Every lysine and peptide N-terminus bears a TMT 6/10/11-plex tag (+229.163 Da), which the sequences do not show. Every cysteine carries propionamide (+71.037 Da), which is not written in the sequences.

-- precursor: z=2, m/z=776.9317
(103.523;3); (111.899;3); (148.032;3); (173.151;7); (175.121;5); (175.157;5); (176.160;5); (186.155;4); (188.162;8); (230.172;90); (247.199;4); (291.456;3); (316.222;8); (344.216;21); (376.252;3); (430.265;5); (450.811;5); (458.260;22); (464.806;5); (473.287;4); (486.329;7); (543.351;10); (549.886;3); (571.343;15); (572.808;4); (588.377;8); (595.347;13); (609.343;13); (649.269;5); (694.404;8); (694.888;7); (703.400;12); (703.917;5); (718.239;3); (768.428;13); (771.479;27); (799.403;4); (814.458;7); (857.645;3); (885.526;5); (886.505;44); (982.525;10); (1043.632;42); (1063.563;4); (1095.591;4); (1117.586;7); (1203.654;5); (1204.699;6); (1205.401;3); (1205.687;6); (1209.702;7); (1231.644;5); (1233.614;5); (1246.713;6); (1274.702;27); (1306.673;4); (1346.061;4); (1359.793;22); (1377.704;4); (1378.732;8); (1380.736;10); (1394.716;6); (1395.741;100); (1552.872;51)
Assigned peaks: 982.53 -> y6 | 344.22 -> b1 | 458.26 -> b2 | 571.34 -> b3 | 464.81 -> b4++ | 1043.63 -> b5 | 609.34 -> b6++ | 1274.70 -> b7 | 316.22 -> a1 | 430.27 -> a2 | 543.35 -> a3 | 1246.71 -> a7 | 768.43 -> parent-NH3++ | 1552.87 -> parent | 230.17 -> intact tag
Proposed peptide: NNLKDCGLF
Certainty: high
Modified residues: only the fixed ones | Calculated mass: 1551.8485 Da | Cleavages seen: 7 of 8 | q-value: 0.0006 | Order not fixed by the main ion series: L8-F9

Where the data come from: This one is from Mus musculus. Sample conditions: material: brain myelin; mixed conditions: wild type and FA2H knockout at 6, 13 and 17 months. Digestion: trypsin. Instrument = LTQ Orbitrap Velos. These are deconvoluted peaks, so an ion of higher charge, the precursor included, can appear at its 1+ m/z.